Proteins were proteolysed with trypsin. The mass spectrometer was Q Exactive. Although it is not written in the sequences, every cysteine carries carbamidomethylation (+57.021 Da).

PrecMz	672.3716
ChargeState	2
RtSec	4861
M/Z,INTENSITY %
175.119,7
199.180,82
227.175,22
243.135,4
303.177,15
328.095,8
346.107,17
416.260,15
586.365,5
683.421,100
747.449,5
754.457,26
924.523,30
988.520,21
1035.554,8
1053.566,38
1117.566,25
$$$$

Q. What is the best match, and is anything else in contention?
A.
1. LIESM(+15.99)APGIIQR (very high, 99%)

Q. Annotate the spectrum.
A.
m/z 175.119: y1
m/z 199.180: a2
m/z 227.175: b2
m/z 243.135: IE internal
m/z 303.177: y2
m/z 416.260: y3
m/z 586.365: y5
m/z 683.421: y6
m/z 754.457: y7
m/z 924.523: y9-CH4SO
m/z 988.520: y9
m/z 1053.566: y10-CH4SO
m/z 1117.566: y10

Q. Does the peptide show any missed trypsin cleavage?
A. Count: 0.

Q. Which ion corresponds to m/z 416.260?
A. The signal at m/z 416.260 is annotated y3: the last 3 residues (IQR), charge 1+.